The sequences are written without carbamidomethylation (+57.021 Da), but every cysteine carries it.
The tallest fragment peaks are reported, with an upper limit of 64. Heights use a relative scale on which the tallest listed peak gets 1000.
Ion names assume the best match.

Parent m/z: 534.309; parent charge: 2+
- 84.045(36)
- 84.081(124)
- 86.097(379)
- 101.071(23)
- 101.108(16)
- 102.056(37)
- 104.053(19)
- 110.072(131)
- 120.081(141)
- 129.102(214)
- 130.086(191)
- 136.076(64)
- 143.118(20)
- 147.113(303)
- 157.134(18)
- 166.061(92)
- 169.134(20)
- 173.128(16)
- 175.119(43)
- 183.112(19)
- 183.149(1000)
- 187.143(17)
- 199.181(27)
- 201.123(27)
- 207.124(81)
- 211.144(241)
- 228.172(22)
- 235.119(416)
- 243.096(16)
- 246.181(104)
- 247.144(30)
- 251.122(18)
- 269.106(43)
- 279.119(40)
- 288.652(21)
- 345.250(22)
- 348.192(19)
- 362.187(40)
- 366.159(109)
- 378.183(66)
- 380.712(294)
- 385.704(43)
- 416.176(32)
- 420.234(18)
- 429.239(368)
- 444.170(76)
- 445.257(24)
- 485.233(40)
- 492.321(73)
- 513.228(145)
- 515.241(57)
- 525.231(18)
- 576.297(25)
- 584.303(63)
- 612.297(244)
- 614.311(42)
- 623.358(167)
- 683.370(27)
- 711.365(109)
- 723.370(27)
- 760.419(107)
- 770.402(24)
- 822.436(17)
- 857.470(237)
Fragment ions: 84.08 [immonium K-NH3] | 86.10 [immonium L/I] | 101.11 [immonium K] | 104.05 [immonium M] | 110.07 [immonium H] | 120.08 [immonium F] | 129.10 [y1-H2O] | 130.09 [y1-NH3] | 147.11 [y1] | 183.15 [a2] | 207.12 [int PH-CO] | 211.14 [b2] | 228.17 [y2-H2O] | 235.12 [int PH] | 246.18 [y2] | 247.14 [int FV] | 251.12 [int MF-CO] | 269.11 [int HM] | 279.12 [int MF] | 288.65 [b5++] | 345.25 [y3] | 362.19 [b6++] | 366.16 [int PHM] | 378.18 [int MFV] | 380.71 [y6++] | 416.18 [int HMF] | 429.24 [y7++] | 445.26 [b4] | 492.32 [y4] | 513.23 [int PHMF] | 515.24 [int HMFV] | 576.30 [b5] | 612.30 [int PHMFV] | 623.36 [y5] | 711.37 [int PHMFVV] | 723.37 [b6] | 760.42 [y6] | 822.44 [b7] | 857.47 [y7]
Proposed peptide: PLPHMFVVK
ID confidence: 0.99
Matched intensity: 87%
Bond coverage: 7 of 8
Precursor neutral mass: 1066.603 Da
Peptide ends: one end was not made by the enzyme

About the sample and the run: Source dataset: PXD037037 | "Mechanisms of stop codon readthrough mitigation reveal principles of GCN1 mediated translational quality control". Species listed for the study: Caenorhabditis elegans and Homo sapiens. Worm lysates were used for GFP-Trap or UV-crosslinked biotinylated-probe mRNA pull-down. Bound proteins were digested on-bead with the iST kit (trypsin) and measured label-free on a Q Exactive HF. Protease: trypsin. Instrument and fragmentation method: Q Exactive HF, HCD.